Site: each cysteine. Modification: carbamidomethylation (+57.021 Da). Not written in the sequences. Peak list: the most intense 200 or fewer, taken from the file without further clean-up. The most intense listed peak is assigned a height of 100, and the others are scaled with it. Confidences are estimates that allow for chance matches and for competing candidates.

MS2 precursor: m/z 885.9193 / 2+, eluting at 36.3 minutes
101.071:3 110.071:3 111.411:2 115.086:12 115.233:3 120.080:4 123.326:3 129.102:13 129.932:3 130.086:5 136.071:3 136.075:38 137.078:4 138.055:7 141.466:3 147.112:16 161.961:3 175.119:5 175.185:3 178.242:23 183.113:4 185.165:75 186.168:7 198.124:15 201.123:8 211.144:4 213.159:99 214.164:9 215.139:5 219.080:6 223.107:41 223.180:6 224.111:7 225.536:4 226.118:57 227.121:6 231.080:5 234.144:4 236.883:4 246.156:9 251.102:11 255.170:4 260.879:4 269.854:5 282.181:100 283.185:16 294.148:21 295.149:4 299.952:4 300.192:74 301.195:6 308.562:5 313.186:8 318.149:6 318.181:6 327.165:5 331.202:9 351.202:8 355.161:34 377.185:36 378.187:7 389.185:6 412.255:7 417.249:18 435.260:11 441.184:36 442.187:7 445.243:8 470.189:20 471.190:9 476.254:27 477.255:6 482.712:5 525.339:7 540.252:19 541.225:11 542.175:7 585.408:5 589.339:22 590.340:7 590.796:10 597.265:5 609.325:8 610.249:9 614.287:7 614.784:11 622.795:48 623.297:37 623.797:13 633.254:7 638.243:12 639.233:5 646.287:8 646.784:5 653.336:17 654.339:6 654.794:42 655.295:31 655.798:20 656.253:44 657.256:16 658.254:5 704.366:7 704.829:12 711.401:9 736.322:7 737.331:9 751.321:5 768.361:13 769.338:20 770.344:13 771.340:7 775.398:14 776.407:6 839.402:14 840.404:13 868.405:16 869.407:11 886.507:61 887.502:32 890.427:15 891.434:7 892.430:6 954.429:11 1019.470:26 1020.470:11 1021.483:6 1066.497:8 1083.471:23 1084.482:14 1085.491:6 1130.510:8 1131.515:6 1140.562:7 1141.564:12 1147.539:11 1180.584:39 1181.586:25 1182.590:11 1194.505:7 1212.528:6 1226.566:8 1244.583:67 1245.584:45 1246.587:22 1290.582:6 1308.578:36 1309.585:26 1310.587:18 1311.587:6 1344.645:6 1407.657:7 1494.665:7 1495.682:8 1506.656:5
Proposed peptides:
* VLSYPQEDADIVM[Oxidation]M[Oxidation]K (confidence 99%)
PTMs: oxidation on M13 and oxidation on M14; Monoisotopic mass: 1769.8216 Da; Precursor error: +1.4 ppm; Share of listed intensity explained: 70%; Cleavages seen: 12 of 14
Explained peaks: 101.07 is immonium Q | 129.10 is y1-H2O | 130.09 is y1-NH3 | 136.08 is immonium Y | 137.08 is immonium Y 13C | 147.11 is y1 | 183.11 is internal LS-H2O | 185.17 is a2 | 186.17 is a2 13C | 198.12 is internal PQ-CO | 201.12 is internal LS | 213.16 is b2 | 214.16 is b2 13C | 223.11 is internal SY-CO | 224.11 is internal SY-CO 13C | 226.12 is internal PQ | 227.12 is internal PQ 13C | 251.10 is internal SY | 282.18 is b3-H2O | 283.19 is b3-H2O 13C | 294.15 is y2 | 295.15 is y2 13C | 300.19 is b3 | 301.20 is b3 13C | 355.16 is internal PQE | 377.19 is y3-CH4SO | 378.19 is y3-CH4SO 13C | 389.19 is internal YPQ | 441.18 is y3 | 442.19 is y3 13C | 445.24 is b4-H2O | 470.19 is internal PQED | 471.19 is internal PQED 13C | 476.25 is y4-CH4SO | 477.26 is y4-CH4SO 13C | 540.25 is y4 | 541.23 is internal PQEDA | 589.34 is y5-CH4SO | 590.34 is y5-CH4SO 13C | 597.27 is y10-H2O 2+ | 622.80 is y11-CH4SO 2+ | 623.30 is y11-CH4SO 2+ 13C | 623.80 is y11-CH4SO 2+ 13C2 | 646.29 is y11-NH3 2+ | 646.78 is y11-NH3 2+ 13C | 653.34 is y5 | 654.34 is y5 13C | 654.79 is y11 2+ | 655.30 is y11 2+ 13C | 655.80 is y11 2+ 13C2 | 656.25 is internal PQEDAD | 657.26 is internal PQEDAD 13C | 658.25 is internal PQEDAD 13C2 | 704.37 is y6-CH4SO | 736.32 is y12 2+ | 768.36 is y6 | 775.40 is y7-CH4SO | 776.41 is y7-CH4SO 13C | 839.40 is y7 | 840.40 is y7 13C | 890.43 is y8-CH4SO | 891.43 is y8-CH4SO 13C | 954.43 is y8 | 1019.47 is y9-CH4SO | 1020.47 is y9-CH4SO 13C | 1083.47 is y9 | 1084.48 is y9 13C | 1085.49 is y9 13C2 | 1194.51 is y10-NH3 | 1244.58 is y11-CH4SO | 1245.58 is y11-CH4SO 13C | 1246.59 is y11-CH4SO 13C2 | 1290.58 is y11-H2O | 1308.58 is y11 | 1309.59 is y11 13C | 1310.59 is y11 13C2 | 1311.59 is y11 13C3

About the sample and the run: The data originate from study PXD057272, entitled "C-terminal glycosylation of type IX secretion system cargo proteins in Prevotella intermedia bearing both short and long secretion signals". In terms of species, the sample is from Prevotella intermedia ATCC 25611 = DSM 20706. Recorded for this sample: strain: ATCC 25611; medium: brain-heart infusion and tryptic soy broth with hemin, vitamin K and cysteine; time: 24 h growth. Digestion enzyme: trypsin. What were the spectra measured on? Orbitrap Fusion Lumos.